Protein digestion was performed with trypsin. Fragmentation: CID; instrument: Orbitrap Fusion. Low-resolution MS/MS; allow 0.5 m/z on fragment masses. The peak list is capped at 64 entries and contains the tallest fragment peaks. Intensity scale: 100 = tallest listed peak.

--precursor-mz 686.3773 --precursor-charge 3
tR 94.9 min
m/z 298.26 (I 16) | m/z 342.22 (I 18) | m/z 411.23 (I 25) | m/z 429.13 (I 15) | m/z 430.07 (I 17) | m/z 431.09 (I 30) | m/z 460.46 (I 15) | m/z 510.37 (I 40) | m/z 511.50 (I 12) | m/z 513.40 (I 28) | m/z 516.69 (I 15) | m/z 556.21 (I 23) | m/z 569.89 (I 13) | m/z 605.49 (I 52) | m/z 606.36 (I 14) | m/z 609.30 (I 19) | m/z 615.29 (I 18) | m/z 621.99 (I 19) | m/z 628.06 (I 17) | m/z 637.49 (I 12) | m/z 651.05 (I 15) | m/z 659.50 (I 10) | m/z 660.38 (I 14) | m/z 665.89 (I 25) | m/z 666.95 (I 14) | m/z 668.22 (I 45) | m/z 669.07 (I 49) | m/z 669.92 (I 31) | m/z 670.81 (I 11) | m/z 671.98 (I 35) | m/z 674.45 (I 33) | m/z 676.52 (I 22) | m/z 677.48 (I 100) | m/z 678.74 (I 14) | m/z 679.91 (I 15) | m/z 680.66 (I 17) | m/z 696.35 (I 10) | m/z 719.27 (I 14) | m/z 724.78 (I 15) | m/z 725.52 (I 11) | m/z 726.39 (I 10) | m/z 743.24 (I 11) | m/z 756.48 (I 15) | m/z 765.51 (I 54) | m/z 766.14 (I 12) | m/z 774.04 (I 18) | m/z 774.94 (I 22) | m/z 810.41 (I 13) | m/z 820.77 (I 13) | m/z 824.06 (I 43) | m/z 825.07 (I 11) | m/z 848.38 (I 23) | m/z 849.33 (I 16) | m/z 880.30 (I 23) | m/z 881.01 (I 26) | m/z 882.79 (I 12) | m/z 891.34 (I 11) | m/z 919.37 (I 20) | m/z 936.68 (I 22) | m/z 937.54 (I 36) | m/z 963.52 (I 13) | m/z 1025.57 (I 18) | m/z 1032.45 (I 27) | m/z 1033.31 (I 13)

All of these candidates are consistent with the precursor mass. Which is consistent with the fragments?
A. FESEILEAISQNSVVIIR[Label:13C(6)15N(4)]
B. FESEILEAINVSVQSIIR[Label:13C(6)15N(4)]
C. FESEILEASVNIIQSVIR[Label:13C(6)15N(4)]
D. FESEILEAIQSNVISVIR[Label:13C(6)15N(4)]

A
Matching b and y ions: 18 for A, 15 for B, 11 for C and 15 for D.

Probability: 0.99
Ion assignments:
765.51,b14-H2O++
605.49,y11++
824.06,b15++
510.37,y4
513.40,y9++
1032.45,b9
411.23,y3
848.38,b7
919.37,b8
609.30,y5
1025.57,y9
849.33,b7 isotope
298.26,y2
724.78,b13++
516.69,b9++
719.27,b6
569.89,y10++
810.41,y7
1033.31,b9 isotope
511.50,y4 isotope
696.35,y6